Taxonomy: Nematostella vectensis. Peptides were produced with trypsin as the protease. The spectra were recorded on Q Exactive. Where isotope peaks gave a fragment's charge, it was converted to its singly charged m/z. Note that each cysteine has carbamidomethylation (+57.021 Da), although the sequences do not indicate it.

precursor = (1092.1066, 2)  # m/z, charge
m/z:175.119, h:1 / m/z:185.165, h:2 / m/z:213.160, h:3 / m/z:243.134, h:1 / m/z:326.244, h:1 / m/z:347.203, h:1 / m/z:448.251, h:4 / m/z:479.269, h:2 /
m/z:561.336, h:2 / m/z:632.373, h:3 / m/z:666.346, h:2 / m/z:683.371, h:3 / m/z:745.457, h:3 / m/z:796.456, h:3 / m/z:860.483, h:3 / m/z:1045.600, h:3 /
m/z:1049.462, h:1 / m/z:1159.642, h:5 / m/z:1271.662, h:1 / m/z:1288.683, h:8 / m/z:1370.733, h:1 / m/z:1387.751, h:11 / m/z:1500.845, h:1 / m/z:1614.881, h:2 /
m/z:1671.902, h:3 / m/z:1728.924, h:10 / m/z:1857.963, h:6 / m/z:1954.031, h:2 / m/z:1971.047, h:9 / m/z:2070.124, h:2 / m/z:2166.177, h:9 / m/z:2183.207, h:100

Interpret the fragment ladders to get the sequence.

The precursor ion (m/z 1092.1066, charge 2+) has a neutral mass of 2182.199 Da.

In the y series, reading runs from the C-terminus and begins at water plus a proton (19.018):
y1 175.119: +156.101 = R
y3 347.203: +172.084 = maybe A + T; order not shown
y4 448.251: +101.048 = T
y5 561.336: +113.085 = L/I
y6 632.373: +71.037 = A
y7 745.457: +113.084 = L/I
y8 860.483: +115.026 = D
y10 1045.600: +185.117 = maybe G + K; order not shown
y11 1159.642: +114.042 = N
y12 1288.683: +129.041 = E
y13 1387.751: +99.068 = V
y14 1500.845: +113.094 = L/I
y15 1614.881: +114.036 = N
y16 1671.902: +57.021 = G
y17 1728.924: +57.022 = G
y18 1857.963: +129.039 = E
y19 1971.047: +113.084 = L/I
y20 2070.124: +99.077 = V
From the end of the y ladder to the whole peptide (MH+): 113.08 = L/I

b ladder from the N-terminus, baseline proton = 1.007:
b2 213.160: +212.153 = maybe L/I + V; order not shown
b3 326.244: +113.084 = L/I
b(n) 683.371: +357.127 = an open gap
b(n) 796.456: +113.085 = L/I

Result: LVLEGGNLVEN{185.117}DLALT{172.084}R, incomplete where a mass is shown. Read L as L or I.

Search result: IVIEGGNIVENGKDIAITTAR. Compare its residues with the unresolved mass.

GK weighs 185.116, for the gap of 185.117.
TA weighs 172.085, for the gap of 172.084.
Calculated mass 2182.196 Da; observed 2182.199 Da.

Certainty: confident, 99%
Annotated peaks: 175.119 y1 | 185.165 a2 | 213.160 b2 | 243.134 int(IE) | 326.244 b3 | 347.203 y3 | 448.251 y4 | 561.336 y5 | 632.373 y6 | 666.346 b7-NH3 | 683.371 b7 | 745.457 y7 | 796.456 b8 | 860.483 y8 | 1045.600 y10 | 1159.642 y11 | 1271.662 y12-NH3 | 1288.683 y12 | 1370.733 y13-NH3 | 1387.751 y13 | 1500.845 y14 | 1614.881 y15 | 1671.902 y16 | 1728.924 y17 | 1857.963 y18 | 1954.031 y19-NH3 | 1971.047 y19 | 2070.124 y20 | 2183.207 precursor